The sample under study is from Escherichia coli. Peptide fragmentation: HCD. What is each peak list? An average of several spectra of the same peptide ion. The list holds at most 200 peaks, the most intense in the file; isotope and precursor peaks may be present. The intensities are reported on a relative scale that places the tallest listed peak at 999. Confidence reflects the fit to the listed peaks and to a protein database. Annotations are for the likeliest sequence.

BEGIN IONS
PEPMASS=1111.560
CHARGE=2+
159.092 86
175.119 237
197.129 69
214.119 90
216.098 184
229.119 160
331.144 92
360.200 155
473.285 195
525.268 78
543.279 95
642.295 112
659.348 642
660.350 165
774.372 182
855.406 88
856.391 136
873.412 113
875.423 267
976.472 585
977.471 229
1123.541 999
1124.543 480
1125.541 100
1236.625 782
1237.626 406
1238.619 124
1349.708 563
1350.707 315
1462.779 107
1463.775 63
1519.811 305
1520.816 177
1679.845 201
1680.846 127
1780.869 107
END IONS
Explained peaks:
- y1 +R, 175.119
- y3 +AN, 360.200
- y4 +L, 473.285
- y6 +GE, 659.348
- y7 +D, 774.372
- y8 +T, 875.423
- y9 +T, 976.472
- y10 +F, 1123.541
- y11 +L, 1236.625
- y12 +L, 1349.708
- y13 +L, 1462.779
- y14 +G, 1519.811
- y15 +C[Carbamidomethyl], 1679.845
- b2 +LD, 229.119
- b5 +VNT, 543.279
- b8 +C[Carbamidomethyl]GL, 873.412
- b5-H2O, 525.268
- b8-H2O, 855.406
- b8-NH3, 856.391
- int. VN, 214.119
- int. NT, 216.098
- int. C[Carbamidomethyl]GL, 331.144
- y6 13C, 660.350
- y9 13C, 977.471
- y10 13C, 1124.543
- y10 13C2, 1125.541
- y11 13C, 1237.626
- y11 13C2, 1238.619
- y12 13C, 1350.707
- y13 13C, 1463.775
- y14 13C, 1520.816
- y15 13C, 1680.846
Assignment: LDVNTC[Carbamidomethyl]GLLLFTTDGELANR
Confidence: near certain
Modified residues: carbamidomethylation on C6